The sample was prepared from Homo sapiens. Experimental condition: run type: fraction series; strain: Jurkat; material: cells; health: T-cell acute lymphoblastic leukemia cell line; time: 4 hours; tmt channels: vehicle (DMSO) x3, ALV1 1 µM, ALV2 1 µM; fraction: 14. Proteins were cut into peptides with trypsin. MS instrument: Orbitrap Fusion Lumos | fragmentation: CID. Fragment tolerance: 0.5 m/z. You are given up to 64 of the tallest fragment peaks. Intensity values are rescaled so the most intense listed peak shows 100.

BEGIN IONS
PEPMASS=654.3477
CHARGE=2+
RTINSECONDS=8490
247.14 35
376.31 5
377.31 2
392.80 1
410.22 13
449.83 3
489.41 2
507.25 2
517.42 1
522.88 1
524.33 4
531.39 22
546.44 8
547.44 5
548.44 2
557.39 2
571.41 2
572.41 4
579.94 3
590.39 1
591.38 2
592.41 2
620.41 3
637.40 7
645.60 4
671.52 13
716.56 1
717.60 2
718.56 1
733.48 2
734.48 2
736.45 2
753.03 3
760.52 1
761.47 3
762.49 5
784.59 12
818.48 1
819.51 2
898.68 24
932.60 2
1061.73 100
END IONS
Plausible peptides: {"[+229.1629]-QDVVLNYPM": "very high"}
PTMs: a TMT 6/10/11-plex tag on the N-terminus; Explained intensity: 71%; Bonds covered: 5 of 8; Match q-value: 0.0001; Taxon: Homo sapiens; Observed mass: 1306.681 Da; Residues the ladder does not order: Q1-V3, P8-M9
Identified fragments: 247.14 = y2+, 410.22 = y3+, 507.25 = y4-NH3+, 524.33 = y4+, 572.41 = b3+, 620.41 = y5-NH3+, 637.40 = y5+, 645.60 = precursor-H2O++, 671.52 = b4+, 736.45 = y6+, 784.59 = b5+, 898.68 = b6+, 932.60 = y8-H2O+, 1061.73 = b7+